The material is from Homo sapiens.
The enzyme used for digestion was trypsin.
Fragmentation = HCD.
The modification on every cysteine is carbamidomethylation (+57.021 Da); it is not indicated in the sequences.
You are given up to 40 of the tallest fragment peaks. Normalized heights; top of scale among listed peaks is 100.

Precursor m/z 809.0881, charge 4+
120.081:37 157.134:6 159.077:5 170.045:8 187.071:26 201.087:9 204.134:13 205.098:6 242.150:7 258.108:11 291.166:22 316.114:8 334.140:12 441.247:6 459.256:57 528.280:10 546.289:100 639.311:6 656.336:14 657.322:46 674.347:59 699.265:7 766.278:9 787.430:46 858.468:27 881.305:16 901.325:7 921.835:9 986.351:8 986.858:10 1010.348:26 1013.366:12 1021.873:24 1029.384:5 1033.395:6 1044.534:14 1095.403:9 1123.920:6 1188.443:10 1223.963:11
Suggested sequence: [Gln->pyro-Glu]-QWDHSEDEKETDEDDEAFGEALQSPASGK, 99%
Mass error: +0.1 ppm
Bond coverage: 15 of 28
Source protein: Outer dynein arm-docking complex subunit 4 (ODAD4, Q96NG3)
Residues: 538-566
Order taken from the database: Q1-E6, K9-D15, P25-A26, G28-K29
Identified fragments: 120.081 = Imm-F, 159.077 = int AS, 187.071 = int GE, 201.087 = int EA, 204.134 = y2, 205.098 = int FG, 242.150 = int LQ, 258.108 = int GEA, 291.166 = y3, 316.114 = int DEA, 334.140 = int FGE, 441.247 = y5-H2O, 459.256 = y5, 528.280 = y6-H2O, 546.289 = y6, 656.336 = y7-H2O, 657.322 = y7-NH3, 674.347 = y7, 766.278 = b6, 787.430 = y8, 858.468 = y9, 881.305 = b7, 921.835 = b15²⁺, 986.351 = b16²⁺, 986.858 = b16²⁺+i, 1010.348 = b8, 1013.366 = b17-NH3²⁺, 1021.873 = b17²⁺, 1044.534 = y11, 1095.403 = b18²⁺, 1123.920 = b19²⁺, 1188.443 = b20²⁺, 1223.963 = b21²⁺